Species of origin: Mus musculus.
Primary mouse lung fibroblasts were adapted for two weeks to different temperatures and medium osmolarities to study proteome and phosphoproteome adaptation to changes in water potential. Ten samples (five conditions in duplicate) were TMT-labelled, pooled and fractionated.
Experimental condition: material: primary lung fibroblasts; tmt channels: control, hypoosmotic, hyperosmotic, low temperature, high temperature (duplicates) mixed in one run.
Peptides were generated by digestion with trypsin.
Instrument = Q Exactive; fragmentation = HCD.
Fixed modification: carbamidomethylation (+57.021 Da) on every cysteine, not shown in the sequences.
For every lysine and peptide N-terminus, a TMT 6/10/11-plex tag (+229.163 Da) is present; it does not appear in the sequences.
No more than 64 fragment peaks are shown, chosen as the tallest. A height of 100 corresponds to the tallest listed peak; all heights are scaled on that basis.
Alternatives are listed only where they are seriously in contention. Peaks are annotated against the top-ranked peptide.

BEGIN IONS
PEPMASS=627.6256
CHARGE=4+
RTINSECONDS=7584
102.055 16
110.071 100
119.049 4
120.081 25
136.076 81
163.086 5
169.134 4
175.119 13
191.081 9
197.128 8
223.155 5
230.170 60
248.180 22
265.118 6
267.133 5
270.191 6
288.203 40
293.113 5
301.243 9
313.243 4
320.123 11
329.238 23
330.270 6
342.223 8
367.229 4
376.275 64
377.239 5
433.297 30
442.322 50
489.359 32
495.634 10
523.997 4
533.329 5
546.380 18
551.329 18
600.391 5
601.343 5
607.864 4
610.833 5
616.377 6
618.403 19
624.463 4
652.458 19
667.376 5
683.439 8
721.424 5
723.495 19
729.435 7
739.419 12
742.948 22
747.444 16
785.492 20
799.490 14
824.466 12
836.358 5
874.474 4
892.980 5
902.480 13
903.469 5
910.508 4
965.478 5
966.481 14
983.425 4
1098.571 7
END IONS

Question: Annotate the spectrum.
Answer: [(376.275, "y1"), (489.359, "y2"), (618.403, "y3"), (747.444, "y4"), (910.508, "y5"), (824.466, "y12^2"), (329.238, "b1"), (442.322, "b2"), (652.458, "b4"), (723.495, "b5"), (616.377, "b9^2"), (742.948, "b12^2"), (495.634, "b12^3"), (799.490, "b13^2"), (533.329, "b13^3"), (600.391, "y3-H2O"), (729.435, "y4-H2O"), (607.864, "b9-NH3^2"), (301.243, "a1"), (624.463, "a4"), (169.134, "internal PV-CO"), (197.128, "internal PV"), (265.118, "internal YE-CO"), (293.113, "internal YE"), (102.055, "imm E"), (110.071, "imm H"), (136.076, "imm Y"), (230.170, "intact tag")]

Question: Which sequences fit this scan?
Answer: VLPLAHSQRPVGLYEELK
Confidence: 0.99

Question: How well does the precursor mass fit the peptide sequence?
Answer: Error +2.2 ppm vs. calculated m/z 627.6242.

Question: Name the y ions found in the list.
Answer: y1, y2, y3, y4, y5 and y12.

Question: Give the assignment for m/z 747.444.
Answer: m/z 747.444 = y4; the last 4 residues (EELK), charge 1+.

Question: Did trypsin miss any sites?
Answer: None.